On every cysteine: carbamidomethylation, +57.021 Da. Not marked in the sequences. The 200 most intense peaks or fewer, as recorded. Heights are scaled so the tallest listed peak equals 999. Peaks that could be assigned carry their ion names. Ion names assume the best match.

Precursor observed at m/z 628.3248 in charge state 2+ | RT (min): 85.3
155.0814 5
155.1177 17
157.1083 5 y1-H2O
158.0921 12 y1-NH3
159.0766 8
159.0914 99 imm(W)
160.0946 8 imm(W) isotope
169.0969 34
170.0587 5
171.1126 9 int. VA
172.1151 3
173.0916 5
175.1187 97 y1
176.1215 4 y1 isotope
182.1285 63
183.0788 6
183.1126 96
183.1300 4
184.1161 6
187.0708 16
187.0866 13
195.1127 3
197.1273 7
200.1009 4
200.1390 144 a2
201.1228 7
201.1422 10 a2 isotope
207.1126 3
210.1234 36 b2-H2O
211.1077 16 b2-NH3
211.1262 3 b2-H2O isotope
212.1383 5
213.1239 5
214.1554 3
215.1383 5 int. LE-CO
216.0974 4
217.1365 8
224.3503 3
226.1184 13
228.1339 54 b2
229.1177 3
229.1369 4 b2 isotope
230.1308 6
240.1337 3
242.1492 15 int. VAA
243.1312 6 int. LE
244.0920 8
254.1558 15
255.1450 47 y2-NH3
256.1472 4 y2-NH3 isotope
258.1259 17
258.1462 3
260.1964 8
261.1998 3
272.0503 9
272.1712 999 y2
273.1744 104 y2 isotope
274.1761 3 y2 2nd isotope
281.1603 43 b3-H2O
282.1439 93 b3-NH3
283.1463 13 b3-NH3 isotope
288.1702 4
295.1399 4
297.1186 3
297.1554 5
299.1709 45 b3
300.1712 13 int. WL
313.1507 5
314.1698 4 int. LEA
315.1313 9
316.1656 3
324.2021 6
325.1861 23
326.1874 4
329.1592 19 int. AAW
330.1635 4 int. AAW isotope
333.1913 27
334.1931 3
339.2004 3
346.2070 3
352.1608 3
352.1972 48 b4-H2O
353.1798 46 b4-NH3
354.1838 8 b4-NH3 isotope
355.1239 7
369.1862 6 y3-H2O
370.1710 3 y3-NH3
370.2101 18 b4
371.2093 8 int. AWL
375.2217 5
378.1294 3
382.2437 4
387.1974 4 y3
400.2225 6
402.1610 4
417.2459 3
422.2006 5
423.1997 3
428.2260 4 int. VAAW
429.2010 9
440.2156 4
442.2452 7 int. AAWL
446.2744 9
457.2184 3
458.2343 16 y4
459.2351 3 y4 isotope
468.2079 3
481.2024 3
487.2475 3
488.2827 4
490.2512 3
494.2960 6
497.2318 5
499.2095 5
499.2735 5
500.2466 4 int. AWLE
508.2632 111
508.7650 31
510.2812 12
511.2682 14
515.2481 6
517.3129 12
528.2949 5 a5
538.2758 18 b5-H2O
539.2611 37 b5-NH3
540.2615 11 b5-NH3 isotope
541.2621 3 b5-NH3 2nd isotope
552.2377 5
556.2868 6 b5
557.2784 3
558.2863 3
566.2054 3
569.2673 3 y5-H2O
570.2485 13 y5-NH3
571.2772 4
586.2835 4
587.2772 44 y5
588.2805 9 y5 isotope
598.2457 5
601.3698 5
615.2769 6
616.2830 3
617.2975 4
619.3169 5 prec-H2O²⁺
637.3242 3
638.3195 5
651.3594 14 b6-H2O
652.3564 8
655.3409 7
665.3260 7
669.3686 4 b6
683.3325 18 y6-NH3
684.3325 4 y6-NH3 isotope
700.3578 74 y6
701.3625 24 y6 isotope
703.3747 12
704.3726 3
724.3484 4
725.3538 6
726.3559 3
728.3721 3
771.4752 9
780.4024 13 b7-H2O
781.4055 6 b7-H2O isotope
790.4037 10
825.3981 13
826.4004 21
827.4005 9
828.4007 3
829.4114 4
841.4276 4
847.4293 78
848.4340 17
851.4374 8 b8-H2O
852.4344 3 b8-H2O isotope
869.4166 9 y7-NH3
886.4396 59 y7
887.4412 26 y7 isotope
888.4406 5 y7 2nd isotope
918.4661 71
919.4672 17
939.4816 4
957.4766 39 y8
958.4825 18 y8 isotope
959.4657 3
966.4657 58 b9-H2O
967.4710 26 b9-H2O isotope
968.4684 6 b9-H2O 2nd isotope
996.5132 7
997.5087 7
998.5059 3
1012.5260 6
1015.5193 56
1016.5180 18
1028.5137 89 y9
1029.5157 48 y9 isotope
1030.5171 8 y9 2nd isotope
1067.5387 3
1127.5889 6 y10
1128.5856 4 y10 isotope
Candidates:
#1 QVAAWLEADPR | 0.99
Molecular formula: C56H86N16O17
Calculated mass: 1254.6357 Da
Explained intensity: 69%
Cleavages seen: 10 of 10
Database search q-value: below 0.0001
Taxon: Ruegeria pomeroyi
Order not fixed by the main ion series: none
Probable co-eluting peptide: ADAGITSFDDLK, charge 2, m/z 626.81; its peaks: b2 187.0708, y2 260.1964, b4 315.1313, y3 375.2217, y4 490.2512, y6 724.3484, y7 825.3981

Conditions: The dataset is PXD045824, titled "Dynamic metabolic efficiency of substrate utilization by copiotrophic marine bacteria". Organisms in this study: Alteromonas macleodii and Ruegeria pomeroyi DSS-3. The digesting enzyme was trypsin. The measurements were made on Orbitrap Fusion.